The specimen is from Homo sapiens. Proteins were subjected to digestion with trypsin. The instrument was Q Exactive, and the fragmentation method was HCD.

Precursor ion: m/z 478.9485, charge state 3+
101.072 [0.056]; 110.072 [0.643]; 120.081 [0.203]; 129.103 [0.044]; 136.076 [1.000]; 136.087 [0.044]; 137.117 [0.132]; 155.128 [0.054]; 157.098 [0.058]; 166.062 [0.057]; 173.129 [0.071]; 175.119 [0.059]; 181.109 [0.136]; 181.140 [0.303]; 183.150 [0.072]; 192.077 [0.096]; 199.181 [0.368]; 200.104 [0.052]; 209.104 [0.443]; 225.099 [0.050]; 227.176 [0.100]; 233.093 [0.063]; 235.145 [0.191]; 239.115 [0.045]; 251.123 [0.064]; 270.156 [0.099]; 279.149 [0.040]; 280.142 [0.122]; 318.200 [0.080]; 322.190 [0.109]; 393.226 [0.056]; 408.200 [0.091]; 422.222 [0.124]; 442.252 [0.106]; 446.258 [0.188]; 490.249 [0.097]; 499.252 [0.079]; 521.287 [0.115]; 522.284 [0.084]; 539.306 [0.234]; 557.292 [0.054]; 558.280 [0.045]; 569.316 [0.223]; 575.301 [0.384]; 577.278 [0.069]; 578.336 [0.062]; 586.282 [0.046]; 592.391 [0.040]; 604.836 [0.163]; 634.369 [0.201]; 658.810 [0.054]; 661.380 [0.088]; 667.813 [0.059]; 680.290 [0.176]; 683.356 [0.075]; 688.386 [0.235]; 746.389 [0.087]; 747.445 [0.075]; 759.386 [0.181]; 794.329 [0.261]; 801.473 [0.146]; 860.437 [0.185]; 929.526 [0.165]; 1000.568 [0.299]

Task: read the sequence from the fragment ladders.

With a charge of 3+, the precursor at m/z 478.9485 amounts to 1433.824 Da as a neutral molecule.

y series, read from the C-terminus, starting from water plus a proton (19.018):
y1 181.140: +162.122 = R(+6.02)
y2 318.200: +137.060 = H
y3 446.258: +128.058 = Q
y4 575.301: +129.043 = E
y5 688.386: +113.085 = L/I
y6 801.473: +113.087 = L/I
y7 929.526: +128.053 = Q
y8 1000.568: +71.042 = A
Difference between MH+ and the last y ion: 434.26 = residues left unassigned

Series: b; read from: N-terminus; start: a proton (1.007):
b2 227.176: +226.169 = a mass that would fit L/I + L/I
b ion 634.369: +407.193 = residues left unassigned

The complement of y 1000.568 lies 208.09 from b 227.176: a gap, perhaps A + H

Sequence with mass gaps: [226.169][208.09]AQLLEQHR[Label:13C(6)]. Leu and Ile weigh the same, so both are written L.

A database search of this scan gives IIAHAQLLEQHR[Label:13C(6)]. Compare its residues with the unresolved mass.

II accounts for the 226.169 gap (calc. 226.168).
AH accounts for the 208.09 gap (calc. 208.096).
Its calculated mass is 1433.820 Da, and the precursor gives 1433.824.

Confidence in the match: 99%
Peak annotations: 101.072: imm Q | 110.072: imm H | 181.109: internal-AH-CO | 181.140: y1 | 199.181: a2 | 200.104: internal-AQ | 209.104: internal-AH | 227.176: b2 | 279.149: y4-H2O 2+ | 280.142: internal-AHA | 318.200: y2 | 322.190: internal-IAH | 393.226: internal-IAHA | 408.200: internal-AHAQ | 446.258: y3 | 557.292: y4-H2O | 558.280: y4-NH3 | 569.316: y9 2+ | 575.301: y4 | 604.836: y10 2+ | 634.369: b6 | 661.380: y11 2+ | 688.386: y5 | 801.473: y6 | 929.526: y7 | 1000.568: y8